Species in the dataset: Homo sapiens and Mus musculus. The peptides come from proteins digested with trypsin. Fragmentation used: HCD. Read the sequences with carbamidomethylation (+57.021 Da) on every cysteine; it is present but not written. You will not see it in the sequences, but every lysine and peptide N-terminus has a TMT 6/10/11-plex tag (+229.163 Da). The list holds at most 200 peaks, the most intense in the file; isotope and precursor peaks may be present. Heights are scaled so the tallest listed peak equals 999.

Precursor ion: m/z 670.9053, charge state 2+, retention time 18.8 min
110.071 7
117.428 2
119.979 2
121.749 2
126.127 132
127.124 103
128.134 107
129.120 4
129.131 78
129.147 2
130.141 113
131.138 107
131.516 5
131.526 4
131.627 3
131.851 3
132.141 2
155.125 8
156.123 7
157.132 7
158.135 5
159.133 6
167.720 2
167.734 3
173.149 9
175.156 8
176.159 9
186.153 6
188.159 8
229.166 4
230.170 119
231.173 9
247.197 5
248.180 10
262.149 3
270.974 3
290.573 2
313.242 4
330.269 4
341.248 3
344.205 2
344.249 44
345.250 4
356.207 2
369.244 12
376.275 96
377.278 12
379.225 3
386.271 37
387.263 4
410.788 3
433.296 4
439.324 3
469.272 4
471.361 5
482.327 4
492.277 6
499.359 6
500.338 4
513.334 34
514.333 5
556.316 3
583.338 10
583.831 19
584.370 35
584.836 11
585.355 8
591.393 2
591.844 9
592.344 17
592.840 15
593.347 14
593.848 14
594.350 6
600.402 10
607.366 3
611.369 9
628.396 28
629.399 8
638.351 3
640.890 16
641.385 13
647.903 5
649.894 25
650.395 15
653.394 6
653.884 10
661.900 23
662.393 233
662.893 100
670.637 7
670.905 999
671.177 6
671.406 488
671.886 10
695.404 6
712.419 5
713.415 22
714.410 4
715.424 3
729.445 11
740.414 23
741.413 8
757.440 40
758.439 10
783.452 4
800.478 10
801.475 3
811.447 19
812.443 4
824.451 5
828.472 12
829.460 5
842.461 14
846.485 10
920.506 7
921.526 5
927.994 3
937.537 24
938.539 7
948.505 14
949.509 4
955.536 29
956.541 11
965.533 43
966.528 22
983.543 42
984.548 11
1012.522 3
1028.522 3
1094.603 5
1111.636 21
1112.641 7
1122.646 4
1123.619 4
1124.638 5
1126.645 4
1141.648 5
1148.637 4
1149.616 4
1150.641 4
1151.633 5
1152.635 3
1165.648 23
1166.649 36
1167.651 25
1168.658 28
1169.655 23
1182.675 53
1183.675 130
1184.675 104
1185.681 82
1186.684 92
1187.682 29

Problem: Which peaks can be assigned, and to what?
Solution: 376.275 = y1 | 513.334 = y2 | 584.370 = y3 | 713.415 = y4 | 842.461 = y5 | 955.536 = y6 | 386.271 = b1 | 499.359 = b2 | 628.396 = b3 | 757.440 = b4 | 379.225 = b4²⁺ | 828.472 = b5 | 965.533 = b6 | 695.404 = y4-H2O | 824.451 = y5-H2O | 937.537 = y6-H2O | 469.272 = y6-H2O²⁺ | 482.327 = b2-NH3 | 611.369 = b3-NH3 | 740.414 = b4-NH3 | 811.447 = b5-NH3 | 948.505 = b6-NH3 | 471.361 = a2 | 600.402 = a3 | 729.445 = a4 | 800.478 = a5 | 661.900 = precursor-H2O²⁺ | 662.393 = precursor-NH3²⁺ | 670.905 = precursor²⁺ | 110.071 = imm H | 230.170 = intact tag | 126.127 = tag reporter | 127.124 = tag reporter | 128.134 = tag reporter | 129.131 = tag reporter | 130.141 = tag reporter | 131.138 = tag reporter | 231.173 = intact tag 13C | 377.278 = y1 13C | 514.333 = y2 13C | 629.399 = b3 13C | 662.893 = precursor-NH3²⁺ 13C | 671.406 = precursor²⁺ 13C | 741.413 = b4-NH3 13C | 758.439 = b4 13C | 801.475 = a5 13C | 812.443 = b5-NH3 13C | 938.539 = y6-H2O 13C | 949.509 = b6-NH3 13C | 956.541 = y6 13C | 966.528 = b6 13C

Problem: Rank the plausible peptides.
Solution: RLEEAHK
Probability correct: 99%

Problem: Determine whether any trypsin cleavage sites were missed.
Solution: No cut occurred after R1, so the count is 1.

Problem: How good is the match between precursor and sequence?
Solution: -1.3 ppm, based on a calculated m/z of 670.9062.

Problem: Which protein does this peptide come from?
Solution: Spectrin beta chain, non-erythrocytic 1 (Sptbn1, Q62261, Mus musculus), residues 1587 to 1593.

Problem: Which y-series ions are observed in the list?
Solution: y1, y2, y3, y4, y5 and y6.